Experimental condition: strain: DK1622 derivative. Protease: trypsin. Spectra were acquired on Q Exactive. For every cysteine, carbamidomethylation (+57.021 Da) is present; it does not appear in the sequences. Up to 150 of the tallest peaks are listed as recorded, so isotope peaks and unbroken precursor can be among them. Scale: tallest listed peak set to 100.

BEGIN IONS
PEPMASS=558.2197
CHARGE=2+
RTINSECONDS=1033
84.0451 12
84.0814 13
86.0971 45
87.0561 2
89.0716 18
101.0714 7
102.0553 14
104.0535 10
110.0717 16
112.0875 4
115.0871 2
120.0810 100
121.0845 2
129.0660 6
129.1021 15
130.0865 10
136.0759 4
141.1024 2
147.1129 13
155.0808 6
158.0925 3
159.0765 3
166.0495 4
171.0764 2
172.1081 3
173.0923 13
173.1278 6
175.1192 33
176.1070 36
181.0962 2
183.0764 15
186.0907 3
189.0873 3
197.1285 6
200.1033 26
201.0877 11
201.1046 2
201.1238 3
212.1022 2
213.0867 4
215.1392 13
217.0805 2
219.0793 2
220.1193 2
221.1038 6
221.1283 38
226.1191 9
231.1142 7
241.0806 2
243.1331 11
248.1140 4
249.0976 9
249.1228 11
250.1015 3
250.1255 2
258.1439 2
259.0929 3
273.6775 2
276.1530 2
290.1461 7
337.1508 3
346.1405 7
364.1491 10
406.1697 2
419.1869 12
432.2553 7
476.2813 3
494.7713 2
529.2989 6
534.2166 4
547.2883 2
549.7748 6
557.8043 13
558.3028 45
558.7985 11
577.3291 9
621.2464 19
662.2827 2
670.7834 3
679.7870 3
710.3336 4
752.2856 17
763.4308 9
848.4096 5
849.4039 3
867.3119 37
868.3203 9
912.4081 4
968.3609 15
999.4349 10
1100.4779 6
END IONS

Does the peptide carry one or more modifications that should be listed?
No, none to report.

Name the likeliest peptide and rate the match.
* FTDMSDEDR, 0.99

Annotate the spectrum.
175.1192 = y1, 290.1461 = y2, 419.1869 = y3, 534.2166 = y4, 621.2464 = y5, 752.2856 = y6, 867.3119 = y7, 968.3609 = y8, 249.1228 = b2, 364.1491 = b3, 158.0925 = y1-NH3, 231.1142 = b2-H2O, 346.1405 = b3-H2O, 221.1283 = a2, 189.0873 = int(TD-CO), 217.0805 = int(TD), 219.0793 = int(MS), 84.0451 = immonium E-H2O, 102.0553 = immonium E, 104.0535 = immonium M, 112.0875 = immonium R-NH3, 120.0810 = immonium F, 121.0845 = immonium F 13C, 250.1255 = b2 13C, 868.3203 = y7 13C